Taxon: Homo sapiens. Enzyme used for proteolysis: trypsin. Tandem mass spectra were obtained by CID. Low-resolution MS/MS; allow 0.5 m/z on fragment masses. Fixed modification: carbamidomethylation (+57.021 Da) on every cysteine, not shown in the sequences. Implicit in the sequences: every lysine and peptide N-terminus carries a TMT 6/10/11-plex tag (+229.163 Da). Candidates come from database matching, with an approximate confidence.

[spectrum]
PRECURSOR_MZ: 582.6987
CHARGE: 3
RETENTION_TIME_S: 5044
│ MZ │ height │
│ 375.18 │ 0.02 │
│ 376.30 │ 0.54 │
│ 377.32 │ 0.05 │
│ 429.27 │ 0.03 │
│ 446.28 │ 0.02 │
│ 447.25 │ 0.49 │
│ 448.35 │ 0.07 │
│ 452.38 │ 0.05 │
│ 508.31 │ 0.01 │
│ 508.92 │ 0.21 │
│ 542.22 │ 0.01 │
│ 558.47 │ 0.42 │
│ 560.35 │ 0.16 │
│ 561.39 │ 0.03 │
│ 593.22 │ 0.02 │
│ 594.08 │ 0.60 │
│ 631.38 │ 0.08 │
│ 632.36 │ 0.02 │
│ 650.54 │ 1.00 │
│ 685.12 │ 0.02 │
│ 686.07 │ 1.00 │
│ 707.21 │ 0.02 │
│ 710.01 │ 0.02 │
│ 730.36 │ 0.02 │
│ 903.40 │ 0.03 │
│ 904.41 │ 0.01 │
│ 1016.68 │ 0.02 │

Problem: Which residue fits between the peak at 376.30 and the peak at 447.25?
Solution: The distance between the peaks is 70.95, which fits the residue mass of alanine (A), 71.04.

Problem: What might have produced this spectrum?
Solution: CIGFPVLVALAK, 99%

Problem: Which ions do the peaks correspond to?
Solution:
376.30 y1
377.32 y1 isotope
429.27 y2-H2O
447.25 y2
448.35 y2 isotope
452.38 b6 2+
508.92 b7 2+
558.47 b8 2+
560.35 y3 or b3
594.08 y9 2+ or b9 2+
631.38 y4
632.36 y4 isotope
650.54 b10 2+
686.07 b11 2+
707.21 b4
903.40 b6
904.41 b6 isotope
1016.68 b7

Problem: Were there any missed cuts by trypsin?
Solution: There are none.

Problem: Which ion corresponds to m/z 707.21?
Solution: The ion b4 gives the peak at m/z 707.21; it corresponds to the first 4 residues (CIGF), charge 1+.

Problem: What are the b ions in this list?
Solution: b4, b6, b7, b8, b10 and b11.

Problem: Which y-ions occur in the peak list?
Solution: y1, y2 and y4.